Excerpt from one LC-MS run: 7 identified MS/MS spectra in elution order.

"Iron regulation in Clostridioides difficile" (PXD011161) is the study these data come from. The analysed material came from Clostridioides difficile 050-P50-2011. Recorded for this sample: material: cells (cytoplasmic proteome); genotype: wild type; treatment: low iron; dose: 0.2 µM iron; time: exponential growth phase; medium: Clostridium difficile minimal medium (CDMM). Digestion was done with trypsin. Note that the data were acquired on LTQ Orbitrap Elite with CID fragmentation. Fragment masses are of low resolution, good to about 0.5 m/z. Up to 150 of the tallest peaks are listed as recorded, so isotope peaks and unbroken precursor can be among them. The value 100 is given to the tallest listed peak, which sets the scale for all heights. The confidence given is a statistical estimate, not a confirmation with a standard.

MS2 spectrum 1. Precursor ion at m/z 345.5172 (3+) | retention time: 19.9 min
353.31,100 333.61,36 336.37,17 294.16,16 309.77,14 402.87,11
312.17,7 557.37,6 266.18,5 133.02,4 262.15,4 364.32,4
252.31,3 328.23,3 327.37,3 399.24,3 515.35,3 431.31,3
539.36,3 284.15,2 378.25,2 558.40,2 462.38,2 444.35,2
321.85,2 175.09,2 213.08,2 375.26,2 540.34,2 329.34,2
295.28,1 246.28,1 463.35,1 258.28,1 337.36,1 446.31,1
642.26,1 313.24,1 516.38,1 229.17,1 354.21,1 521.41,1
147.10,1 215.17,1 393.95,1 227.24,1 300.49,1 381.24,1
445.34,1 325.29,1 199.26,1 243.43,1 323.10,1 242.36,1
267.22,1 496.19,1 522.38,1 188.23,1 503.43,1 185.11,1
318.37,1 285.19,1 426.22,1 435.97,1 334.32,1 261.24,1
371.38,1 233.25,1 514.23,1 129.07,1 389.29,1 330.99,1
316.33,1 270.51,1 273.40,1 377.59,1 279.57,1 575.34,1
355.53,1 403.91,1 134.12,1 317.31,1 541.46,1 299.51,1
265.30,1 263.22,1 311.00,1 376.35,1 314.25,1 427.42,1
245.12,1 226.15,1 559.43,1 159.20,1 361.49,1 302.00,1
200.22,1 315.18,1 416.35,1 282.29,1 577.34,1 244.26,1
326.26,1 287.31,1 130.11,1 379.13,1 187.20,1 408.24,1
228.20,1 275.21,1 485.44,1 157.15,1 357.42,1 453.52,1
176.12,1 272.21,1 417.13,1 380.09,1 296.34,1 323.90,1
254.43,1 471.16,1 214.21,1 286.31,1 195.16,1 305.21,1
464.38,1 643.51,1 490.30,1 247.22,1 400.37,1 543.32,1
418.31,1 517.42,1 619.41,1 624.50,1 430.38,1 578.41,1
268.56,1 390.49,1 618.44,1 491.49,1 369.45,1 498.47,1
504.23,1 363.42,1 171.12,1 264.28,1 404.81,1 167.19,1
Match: ETVSDKIDK (high)
Observed mass: 1033.530 Da | Residues whose order the peaks leave open: E1-T2, K6-I7, D8-K9
Identified fragments: 262.15 (y2) | 252.31 (y4 2+) | 309.77 (y5 2+) | 353.31 (y6 2+) | 402.87 (y7 2+) | 312.17 (b3-H2O) | 399.24 (b4-H2O) | 400.37 (b4-H2O isotope)

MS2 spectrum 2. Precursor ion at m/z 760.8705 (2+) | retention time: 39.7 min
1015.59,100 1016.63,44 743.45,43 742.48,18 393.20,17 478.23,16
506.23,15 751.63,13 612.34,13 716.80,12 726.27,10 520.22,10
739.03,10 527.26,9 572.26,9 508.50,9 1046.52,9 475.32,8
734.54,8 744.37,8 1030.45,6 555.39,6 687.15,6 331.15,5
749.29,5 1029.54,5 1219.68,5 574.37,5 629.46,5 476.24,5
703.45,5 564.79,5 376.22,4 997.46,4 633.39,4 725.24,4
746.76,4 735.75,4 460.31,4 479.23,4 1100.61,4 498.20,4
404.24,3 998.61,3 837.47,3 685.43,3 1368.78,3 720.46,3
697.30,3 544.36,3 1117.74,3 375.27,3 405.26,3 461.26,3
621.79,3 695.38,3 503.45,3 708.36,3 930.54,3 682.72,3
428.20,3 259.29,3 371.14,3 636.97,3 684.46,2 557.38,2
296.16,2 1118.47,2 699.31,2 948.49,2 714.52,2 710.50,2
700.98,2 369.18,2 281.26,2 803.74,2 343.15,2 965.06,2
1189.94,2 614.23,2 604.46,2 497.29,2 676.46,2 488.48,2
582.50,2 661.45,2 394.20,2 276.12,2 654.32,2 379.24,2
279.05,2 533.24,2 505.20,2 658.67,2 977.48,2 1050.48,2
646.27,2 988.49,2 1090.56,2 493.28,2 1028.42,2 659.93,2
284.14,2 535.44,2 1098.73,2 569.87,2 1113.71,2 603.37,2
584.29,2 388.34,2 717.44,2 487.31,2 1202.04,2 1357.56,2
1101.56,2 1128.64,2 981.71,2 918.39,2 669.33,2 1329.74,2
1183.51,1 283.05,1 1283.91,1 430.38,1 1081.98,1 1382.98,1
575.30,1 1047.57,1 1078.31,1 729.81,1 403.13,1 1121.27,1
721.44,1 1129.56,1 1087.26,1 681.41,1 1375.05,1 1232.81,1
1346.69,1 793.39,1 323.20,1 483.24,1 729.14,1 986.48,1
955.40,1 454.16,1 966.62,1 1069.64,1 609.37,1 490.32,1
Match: YDNLPTNEVAQTR (high)
Observed mass: 1519.726 Da | Residues whose order the peaks leave open: Y1-N3, P5-N7, Q11-R13
Identified fragments: 404.24 (y3) | 475.32 (y4) | 574.37 (y5) | 703.45 (y6) | 1015.59 (y9) | 508.50 (y9 2+) | 393.20 (b3) | 506.23 (b4) | 1046.52 (b9) | 259.29 (y2-NH3) | 557.38 (y5-NH3) | 685.43 (y6-H2O) | 997.46 (y9-H2O) | 375.27 (b3-H2O) | 376.22 (b3-NH3) | 1029.54 (b9-NH3) | 1100.61 (b10-NH3) | 478.23 (a4) | 751.63 (precursor-H2O 2+) | 394.20 (b3 isotope) | 1016.63 (y9 isotope) | 1047.57 (b9 isotope) | 1101.56 (b10-NH3 isotope)

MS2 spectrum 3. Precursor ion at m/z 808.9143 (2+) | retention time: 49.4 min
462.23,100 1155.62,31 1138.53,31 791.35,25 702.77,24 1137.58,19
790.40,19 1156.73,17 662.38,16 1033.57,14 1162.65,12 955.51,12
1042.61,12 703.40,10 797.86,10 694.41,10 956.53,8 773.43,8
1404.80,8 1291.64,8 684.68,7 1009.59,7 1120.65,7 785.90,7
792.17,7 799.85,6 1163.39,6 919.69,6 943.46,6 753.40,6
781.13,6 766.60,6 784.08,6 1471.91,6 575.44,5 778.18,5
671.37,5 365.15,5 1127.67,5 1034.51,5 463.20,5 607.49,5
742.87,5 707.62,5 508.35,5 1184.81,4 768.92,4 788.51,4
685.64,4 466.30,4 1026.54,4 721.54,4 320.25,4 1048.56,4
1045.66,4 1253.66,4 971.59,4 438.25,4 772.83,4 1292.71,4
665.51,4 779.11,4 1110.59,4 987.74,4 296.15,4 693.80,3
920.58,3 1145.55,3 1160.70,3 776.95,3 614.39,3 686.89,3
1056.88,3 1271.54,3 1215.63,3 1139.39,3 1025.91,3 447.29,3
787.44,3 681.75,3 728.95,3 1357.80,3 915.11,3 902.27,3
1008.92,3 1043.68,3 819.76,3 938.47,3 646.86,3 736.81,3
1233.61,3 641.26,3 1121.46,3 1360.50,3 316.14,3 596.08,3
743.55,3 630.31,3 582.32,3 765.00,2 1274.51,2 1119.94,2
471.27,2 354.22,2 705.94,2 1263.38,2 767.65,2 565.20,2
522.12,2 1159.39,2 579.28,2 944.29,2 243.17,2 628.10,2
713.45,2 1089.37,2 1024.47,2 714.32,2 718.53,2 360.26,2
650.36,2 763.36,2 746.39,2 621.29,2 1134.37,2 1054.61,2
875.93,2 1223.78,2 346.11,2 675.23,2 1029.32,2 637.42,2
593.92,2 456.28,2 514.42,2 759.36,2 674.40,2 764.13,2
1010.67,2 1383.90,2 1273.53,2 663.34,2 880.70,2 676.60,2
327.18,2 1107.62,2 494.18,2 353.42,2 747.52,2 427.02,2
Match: IVLEENEQSLPMSK (high)
Observed mass: 1615.814 Da | Residues whose order the peaks leave open: I1-V2, N6-E7, M12-K14
Identified fragments: 365.15 (y3) | 462.23 (y4) | 575.44 (y5) | 662.38 (y6) | 790.40 (y7) | 1033.57 (y9) | 1162.65 (y10) | 1291.64 (y11) | 1404.80 (y12) | 702.77 (y12 2+) | 955.51 (b8) | 1042.61 (b9) | 1155.62 (b10) | 773.43 (y7-NH3) | 1145.55 (y10-NH3) | 938.47 (b8-NH3) | 1137.58 (b10-H2O) | 1138.53 (b10-NH3) | 463.20 (y4 isotope) | 663.34 (y6 isotope) | 956.53 (b8 isotope) | 1034.51 (y9 isotope) | 1043.68 (b9 isotope) | 1139.39 (b10-NH3 isotope) | 1156.73 (b10 isotope) | 1292.71 (y11 isotope)

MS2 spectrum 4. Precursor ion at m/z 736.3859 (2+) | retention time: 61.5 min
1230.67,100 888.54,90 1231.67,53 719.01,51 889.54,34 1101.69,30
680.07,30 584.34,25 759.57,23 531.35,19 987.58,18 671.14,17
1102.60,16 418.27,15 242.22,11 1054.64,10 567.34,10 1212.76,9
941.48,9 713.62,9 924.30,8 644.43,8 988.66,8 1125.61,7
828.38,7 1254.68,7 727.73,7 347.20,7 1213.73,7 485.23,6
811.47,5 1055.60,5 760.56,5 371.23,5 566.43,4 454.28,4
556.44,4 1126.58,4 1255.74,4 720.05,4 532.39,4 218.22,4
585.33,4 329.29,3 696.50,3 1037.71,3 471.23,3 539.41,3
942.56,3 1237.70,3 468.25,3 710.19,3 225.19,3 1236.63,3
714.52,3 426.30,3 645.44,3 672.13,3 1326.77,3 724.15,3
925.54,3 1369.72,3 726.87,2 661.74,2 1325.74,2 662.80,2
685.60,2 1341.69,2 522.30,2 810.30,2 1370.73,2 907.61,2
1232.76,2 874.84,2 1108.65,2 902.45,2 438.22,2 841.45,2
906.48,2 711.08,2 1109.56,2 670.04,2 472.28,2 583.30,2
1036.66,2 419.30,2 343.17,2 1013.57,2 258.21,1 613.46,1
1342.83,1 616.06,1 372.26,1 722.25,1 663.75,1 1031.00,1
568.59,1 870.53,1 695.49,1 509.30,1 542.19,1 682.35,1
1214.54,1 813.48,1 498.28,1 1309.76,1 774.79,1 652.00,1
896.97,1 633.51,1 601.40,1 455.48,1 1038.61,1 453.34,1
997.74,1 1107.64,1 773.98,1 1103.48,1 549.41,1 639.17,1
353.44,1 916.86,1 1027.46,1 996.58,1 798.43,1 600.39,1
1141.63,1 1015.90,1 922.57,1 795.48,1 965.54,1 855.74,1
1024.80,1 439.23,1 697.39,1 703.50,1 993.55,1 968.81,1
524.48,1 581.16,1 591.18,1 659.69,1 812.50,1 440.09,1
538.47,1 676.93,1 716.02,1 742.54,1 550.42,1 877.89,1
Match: IQENVEDILAEAK (high)
Observed mass: 1470.757 Da | Residues whose order the peaks leave open: none
Identified fragments: 218.22 (y2) | 347.20 (y3) | 418.27 (y4) | 531.35 (y5) | 644.43 (y6) | 759.57 (y7) | 888.54 (y8) | 987.58 (y9) | 1101.69 (y10) | 1230.67 (y11) | 680.07 (y12 2+) | 242.22 (b2) | 371.23 (b3) | 485.23 (b4) | 584.34 (b5) | 828.38 (b7) | 941.48 (b8) | 1054.64 (b9) | 1125.61 (b10) | 1254.68 (b11) | 1325.74 (b12) | 329.29 (y3-H2O) | 1341.69 (y12-NH3) | 671.14 (y12-H2O 2+) | 225.19 (b2-NH3) | 468.25 (b4-NH3) | 566.43 (b5-H2O) | 567.34 (b5-NH3) | 810.30 (b7-H2O) | 811.47 (b7-NH3) | 1108.65 (b10-NH3) | 1236.63 (b11-H2O) | 1237.70 (b11-NH3) | 556.44 (a5) | 372.26 (b3 isotope) | 419.30 (y4 isotope) | 532.39 (y5 isotope) | 585.33 (b5 isotope) | 645.44 (y6 isotope) | 760.56 (y7 isotope) | 812.50 (b7-NH3 isotope) | 889.54 (y8 isotope) | 942.56 (b8 isotope) | 988.66 (y9 isotope) | 1055.60 (b9 isotope) | 1102.60 (y10 isotope) | 1126.58 (b10 isotope) | 1231.67 (y11 isotope) | 1255.74 (b11 isotope) | 1342.83 (y12-NH3 isotope)

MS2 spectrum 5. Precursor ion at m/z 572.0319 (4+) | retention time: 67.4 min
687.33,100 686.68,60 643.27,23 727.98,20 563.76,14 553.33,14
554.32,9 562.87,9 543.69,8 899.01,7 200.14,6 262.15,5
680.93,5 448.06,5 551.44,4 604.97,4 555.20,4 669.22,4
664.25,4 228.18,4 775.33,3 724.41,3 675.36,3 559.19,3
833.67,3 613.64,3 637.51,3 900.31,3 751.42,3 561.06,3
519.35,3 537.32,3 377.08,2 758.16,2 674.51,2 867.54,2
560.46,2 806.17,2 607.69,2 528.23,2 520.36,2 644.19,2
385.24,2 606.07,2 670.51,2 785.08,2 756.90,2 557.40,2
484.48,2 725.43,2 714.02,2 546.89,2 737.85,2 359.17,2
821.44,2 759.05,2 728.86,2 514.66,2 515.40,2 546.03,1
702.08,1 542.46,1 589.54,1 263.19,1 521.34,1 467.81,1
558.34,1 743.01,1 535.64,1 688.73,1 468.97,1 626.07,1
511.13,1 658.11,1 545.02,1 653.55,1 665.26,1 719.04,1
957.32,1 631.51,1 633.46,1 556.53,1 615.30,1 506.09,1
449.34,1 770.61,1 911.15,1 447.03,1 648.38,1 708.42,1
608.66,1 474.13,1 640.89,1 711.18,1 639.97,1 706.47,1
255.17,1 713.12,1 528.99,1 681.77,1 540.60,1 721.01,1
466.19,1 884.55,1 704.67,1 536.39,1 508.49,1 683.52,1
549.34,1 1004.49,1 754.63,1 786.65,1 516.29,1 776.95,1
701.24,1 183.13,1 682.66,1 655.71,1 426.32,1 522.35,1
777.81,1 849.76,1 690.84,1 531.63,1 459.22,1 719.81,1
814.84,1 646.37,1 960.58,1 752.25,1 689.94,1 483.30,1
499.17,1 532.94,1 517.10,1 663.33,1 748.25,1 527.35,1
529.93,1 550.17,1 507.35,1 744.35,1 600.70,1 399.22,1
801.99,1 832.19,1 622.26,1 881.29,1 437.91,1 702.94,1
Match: NLMDLAIIHKTEEEEAADSR (high)
Observed mass: 2284.098 Da | Residues whose order the peaks leave open: N1-L2, D4-A6, I8-E15, S19-R20
Identified fragments: 262.15 (y2) | 377.08 (y3) | 519.35 (y5) | 758.16 (y13 2+) | 543.69 (y14 3+) | 643.27 (y17 3+) | 686.68 (y18 3+) | 228.18 (b2) | 867.54 (b8-NH3) | 200.14 (a2)

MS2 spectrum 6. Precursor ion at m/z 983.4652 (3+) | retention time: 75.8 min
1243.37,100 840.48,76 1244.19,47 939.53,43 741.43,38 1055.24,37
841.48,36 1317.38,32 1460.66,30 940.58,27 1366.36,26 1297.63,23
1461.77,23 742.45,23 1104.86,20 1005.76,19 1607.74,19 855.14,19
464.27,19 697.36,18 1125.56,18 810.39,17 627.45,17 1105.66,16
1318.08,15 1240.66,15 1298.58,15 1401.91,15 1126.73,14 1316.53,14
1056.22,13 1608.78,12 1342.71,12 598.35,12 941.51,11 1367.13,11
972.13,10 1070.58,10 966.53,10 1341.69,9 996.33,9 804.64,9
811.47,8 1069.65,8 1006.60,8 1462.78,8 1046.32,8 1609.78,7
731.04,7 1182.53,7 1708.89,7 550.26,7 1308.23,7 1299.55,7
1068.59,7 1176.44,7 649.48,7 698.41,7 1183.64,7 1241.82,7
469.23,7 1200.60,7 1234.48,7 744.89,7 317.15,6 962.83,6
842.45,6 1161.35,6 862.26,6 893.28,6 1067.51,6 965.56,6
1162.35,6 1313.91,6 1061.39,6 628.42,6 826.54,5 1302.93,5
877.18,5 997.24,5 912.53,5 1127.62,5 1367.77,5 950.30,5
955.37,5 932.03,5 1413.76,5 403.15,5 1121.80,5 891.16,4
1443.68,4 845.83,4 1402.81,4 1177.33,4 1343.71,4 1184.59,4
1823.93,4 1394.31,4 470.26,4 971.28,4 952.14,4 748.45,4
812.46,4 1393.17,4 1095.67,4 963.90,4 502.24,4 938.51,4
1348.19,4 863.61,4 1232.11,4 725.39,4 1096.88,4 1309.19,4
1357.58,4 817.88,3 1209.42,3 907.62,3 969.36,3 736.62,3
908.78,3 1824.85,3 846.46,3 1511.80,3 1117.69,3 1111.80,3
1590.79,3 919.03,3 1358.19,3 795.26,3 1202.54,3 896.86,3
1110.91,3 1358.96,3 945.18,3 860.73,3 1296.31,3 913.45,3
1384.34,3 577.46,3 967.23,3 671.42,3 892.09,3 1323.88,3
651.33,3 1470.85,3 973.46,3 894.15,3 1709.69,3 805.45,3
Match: (-17.03)-QATNAEVLKEDDYFTDGEVVNYFVAK (high)
Observed mass: 2947.374 Da | Residues whose order the peaks leave open: Q1-A5
Identified fragments: 317.15 (y3) | 464.27 (y4) | 627.45 (y5) | 741.43 (y6) | 840.48 (y7) | 939.53 (y8) | 1068.59 (y9) | 1125.56 (y10) | 1240.66 (y11) | 1341.69 (y12) | 744.89 (y13 2+) | 826.54 (y14 2+) | 469.23 (b5) | 598.35 (b6) | 697.36 (b7) | 810.39 (b8) | 938.51 (b9) | 1067.51 (b10) | 1182.53 (b11) | 1297.63 (b12) | 1460.66 (b13) | 1607.74 (b14) | 804.64 (b14 2+) | 1708.89 (b15) | 855.14 (b15 2+) | 1823.93 (b16) | 1055.24 (b19 2+) | 1104.86 (b20 2+) | 1243.37 (b22 2+) | 1316.53 (b23 2+) | 1366.36 (b24 2+) | 1401.91 (b25 2+) | 1005.76 (b18 2+ or y17 2+) | 628.42 (y5 isotope) | 698.41 (b7 isotope) | 742.45 (y6 isotope) | 811.47 (b8 isotope) | 841.48 (y7 isotope) | 940.58 (y8 isotope) | 1183.64 (b11 isotope) | 1241.82 (y11 isotope) | 1298.58 (b12 isotope) | 1461.77 (b13 isotope) | 1608.78 (b14 isotope) | 1709.69 (b15 isotope) | 1824.85 (b16 isotope)

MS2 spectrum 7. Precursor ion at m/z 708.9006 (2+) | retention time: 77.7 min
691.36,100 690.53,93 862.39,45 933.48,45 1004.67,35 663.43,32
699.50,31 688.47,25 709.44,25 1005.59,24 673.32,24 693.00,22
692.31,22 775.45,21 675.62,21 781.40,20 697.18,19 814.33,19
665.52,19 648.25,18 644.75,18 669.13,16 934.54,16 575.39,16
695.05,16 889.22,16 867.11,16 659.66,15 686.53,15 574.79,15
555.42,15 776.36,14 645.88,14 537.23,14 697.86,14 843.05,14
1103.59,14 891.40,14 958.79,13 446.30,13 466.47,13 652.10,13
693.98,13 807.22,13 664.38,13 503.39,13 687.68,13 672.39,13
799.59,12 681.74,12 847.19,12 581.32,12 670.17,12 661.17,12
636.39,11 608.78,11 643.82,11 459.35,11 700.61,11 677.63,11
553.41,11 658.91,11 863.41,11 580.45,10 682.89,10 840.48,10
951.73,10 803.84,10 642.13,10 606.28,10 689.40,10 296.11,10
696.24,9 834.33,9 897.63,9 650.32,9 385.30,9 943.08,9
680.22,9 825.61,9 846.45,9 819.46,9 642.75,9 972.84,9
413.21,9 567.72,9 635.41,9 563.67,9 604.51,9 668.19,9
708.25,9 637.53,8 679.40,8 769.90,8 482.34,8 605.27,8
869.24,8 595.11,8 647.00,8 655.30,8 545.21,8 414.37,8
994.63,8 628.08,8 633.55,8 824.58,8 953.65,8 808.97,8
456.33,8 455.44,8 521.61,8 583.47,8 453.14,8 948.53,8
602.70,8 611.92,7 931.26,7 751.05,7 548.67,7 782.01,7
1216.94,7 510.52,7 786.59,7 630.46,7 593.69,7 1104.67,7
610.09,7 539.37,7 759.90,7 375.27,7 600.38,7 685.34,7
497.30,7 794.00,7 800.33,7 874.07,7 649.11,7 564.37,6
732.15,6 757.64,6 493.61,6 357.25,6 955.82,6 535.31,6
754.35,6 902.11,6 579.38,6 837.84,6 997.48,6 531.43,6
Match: VTLVAASSLEAEVK (high)
Observed mass: 1415.787 Da | Residues whose order the peaks leave open: V1-L3, E12-K14
Identified fragments: 375.27 (y3) | 446.30 (y4) | 575.39 (y5) | 688.47 (y6) | 775.45 (y7) | 862.39 (y8) | 933.48 (y9) | 1004.67 (y10) | 1103.59 (y11) | 555.42 (b6) | 357.25 (y3-H2O) | 824.58 (b9-H2O) | 953.65 (b10-H2O) | 385.30 (a4) | 456.33 (a5) | 699.50 (precursor-H2O 2+) | 689.40 (y6 isotope) | 863.41 (y8 isotope) | 934.54 (y9 isotope) | 1005.59 (y10 isotope) | 1104.67 (y11 isotope)